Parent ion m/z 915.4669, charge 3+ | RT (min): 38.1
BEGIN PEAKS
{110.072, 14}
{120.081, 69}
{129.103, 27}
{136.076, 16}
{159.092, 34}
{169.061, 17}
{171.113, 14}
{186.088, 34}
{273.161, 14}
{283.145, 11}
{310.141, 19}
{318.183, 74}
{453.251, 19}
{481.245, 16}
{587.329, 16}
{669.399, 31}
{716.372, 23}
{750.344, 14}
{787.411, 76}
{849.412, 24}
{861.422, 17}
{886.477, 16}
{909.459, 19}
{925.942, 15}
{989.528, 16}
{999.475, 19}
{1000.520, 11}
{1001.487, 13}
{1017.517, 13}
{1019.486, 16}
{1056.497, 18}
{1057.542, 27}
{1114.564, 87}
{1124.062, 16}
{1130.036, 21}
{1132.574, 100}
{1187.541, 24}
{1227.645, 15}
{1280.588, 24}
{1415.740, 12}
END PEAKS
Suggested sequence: GLFYPPDPGSQAVSTLGGNVAENAGGLR (very likely, 90%)
Modifications: none | Elemental formula: C120H186N34O40 | Intensity explained: 64% | Cleavages seen: 12 of 27 | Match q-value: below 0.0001 | Organism: Nitratidesulfovibrio vulgaris | Neutral mass: 2743.379 Da
Ions assigned: 120.08: immonium F; 136.08: immonium Y; 171.11: b2; 186.09: internal NA; 310.14: internal PPD; 318.18: b3; 453.25: a4; 481.25: b4; 587.33: y6; 716.37: y7; 787.41: y8; 886.48: y9; 909.46: precursor-H2O^3; 1000.52: y10; 1057.54: y11; 1114.56: y12; 1124.06: y24-NH3^2; 1132.57: y24^2; 1227.65: y13; 1415.74: y15

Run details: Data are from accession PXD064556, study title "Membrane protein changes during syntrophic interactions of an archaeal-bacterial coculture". The study covers Nitratidesulfovibrio vulgaris str. Hildenborough and Methanococcus maripaludis S2. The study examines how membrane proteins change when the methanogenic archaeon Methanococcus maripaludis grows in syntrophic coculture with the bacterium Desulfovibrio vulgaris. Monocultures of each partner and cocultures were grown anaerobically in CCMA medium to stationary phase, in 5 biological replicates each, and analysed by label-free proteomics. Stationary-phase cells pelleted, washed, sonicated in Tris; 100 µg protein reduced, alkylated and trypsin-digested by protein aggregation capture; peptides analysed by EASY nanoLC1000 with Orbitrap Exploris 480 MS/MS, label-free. Conditions of this sample: material: whole cells; medium: CCMA medium, anaerobic, 37 °C; time: stationary phase. The protease here was trypsin. Setup: Orbitrap Exploris 480, HCD.